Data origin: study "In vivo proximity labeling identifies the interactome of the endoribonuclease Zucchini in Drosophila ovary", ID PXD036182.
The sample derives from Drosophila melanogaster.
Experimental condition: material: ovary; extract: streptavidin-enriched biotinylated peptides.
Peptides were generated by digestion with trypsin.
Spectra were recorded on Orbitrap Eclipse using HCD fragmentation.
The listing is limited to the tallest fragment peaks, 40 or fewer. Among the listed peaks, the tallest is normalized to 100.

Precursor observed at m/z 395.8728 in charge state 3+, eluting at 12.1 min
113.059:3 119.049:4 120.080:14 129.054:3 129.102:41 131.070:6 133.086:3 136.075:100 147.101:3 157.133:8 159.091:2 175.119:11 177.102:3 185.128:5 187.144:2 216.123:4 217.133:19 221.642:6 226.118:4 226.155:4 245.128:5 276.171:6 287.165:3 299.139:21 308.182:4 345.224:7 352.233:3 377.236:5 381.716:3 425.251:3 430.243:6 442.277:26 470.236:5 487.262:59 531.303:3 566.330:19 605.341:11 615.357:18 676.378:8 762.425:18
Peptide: YYPFKPQSR (99%)
Mods: none; Calculated mass: 1184.5978 Da; Error: -1.1 ppm; Intensity explained: 63%; Cleavages seen: 5 of 8; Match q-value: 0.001; Source protein: Pescadillo homolog (CG4364, Q9VL96); Taxon: Drosophila melanogaster; Observed mass: 1184.597 Da; Specificity: one end was not made by the enzyme
Annotated peaks: 120.080 = imm F, 136.075 = imm Y, 175.119 = y1, 217.133 = int(PF-CO), 226.118 = int(PQ), 226.155 = int(KP), 245.128 = int(PF), 276.171 = int(FK), 287.165 = y7^3+, 299.139 = a2, 308.182 = y5^2+, 381.716 = y6^2+, 430.243 = y7^2+, 470.236 = y4-NH3, 487.262 = y4, 615.357 = y5, 762.425 = y6